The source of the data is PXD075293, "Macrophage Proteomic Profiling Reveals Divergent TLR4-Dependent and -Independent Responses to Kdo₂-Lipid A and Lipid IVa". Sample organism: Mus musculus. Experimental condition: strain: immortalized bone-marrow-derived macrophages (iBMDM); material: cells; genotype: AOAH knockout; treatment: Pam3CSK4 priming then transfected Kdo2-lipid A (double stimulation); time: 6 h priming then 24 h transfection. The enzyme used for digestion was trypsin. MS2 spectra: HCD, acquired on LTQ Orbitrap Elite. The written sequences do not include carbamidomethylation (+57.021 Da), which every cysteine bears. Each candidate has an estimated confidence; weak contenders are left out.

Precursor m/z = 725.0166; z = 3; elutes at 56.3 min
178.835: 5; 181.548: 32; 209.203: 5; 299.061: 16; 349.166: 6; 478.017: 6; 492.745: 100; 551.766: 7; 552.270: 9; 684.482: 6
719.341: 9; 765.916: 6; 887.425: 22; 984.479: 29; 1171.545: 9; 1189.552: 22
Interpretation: KNLFDNQGNASPPAGPSSM[Oxidation]PK
Reliability: 0.60
Precursor neutral mass: 2172.028 Da
Fragment assignments: 719.34 = y7 | 887.43 = y9 | 984.48 = y10 | 492.75 = y10^2 | 551.77 = b10^2 | 1189.55 = b11 | 1171.55 = b11-18 | 552.27 = b10^2 M+1